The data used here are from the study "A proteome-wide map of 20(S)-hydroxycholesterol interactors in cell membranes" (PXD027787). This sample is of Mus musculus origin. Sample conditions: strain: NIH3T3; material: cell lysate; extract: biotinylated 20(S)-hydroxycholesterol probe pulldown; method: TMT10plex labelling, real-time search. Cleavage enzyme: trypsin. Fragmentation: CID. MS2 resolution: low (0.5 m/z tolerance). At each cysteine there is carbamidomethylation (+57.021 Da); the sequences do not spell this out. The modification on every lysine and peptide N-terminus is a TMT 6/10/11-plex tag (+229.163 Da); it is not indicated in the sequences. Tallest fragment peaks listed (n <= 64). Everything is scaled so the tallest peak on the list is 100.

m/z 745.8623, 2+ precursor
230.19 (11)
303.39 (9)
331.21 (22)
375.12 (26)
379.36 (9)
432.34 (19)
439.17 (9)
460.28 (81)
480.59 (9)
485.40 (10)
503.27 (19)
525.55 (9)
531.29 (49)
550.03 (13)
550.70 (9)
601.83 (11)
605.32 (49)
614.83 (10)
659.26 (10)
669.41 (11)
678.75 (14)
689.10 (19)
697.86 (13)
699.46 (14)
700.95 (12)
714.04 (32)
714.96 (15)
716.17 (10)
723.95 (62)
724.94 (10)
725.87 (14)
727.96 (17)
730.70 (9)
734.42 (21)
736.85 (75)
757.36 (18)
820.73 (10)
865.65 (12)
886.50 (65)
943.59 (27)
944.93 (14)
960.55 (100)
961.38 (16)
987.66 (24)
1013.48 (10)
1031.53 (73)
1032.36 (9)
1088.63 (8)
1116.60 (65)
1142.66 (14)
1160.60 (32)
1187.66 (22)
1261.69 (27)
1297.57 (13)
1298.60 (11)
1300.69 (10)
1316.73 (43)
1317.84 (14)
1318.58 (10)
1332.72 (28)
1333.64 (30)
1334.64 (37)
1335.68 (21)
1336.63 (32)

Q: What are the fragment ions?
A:
mz,ion
375.12,y3 +AER
605.32,y5 +TE
734.42,y6 +E
960.55,y8 +PE
1031.53,y9 +A
1160.60,y10 +E
331.21,b1 +T
460.28,b2 +E
531.29,b3 +A
757.36,b5 +PE
886.50,b6 +E
987.66,b7 +T
1116.60,b8 +E
1187.66,b9 +A
1316.73,b10 +E
1013.48,y9-18
432.34,a2
1088.63,a8
303.39,y5^2+ or a1
736.85,parent-18^2+
961.38,y8 isotope
1032.36,y9 isotope
1317.84,b10 isotope

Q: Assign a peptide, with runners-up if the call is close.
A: TEAPEETEAER
How sure: high, 99%

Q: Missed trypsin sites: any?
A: Zero.

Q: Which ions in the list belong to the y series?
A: y3, y5, y6, y8, y9 and y10.

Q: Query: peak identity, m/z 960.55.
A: m/z: 960.55 | Ion: y8 | Description: the last 8 residues (PEETEAER), charge 1+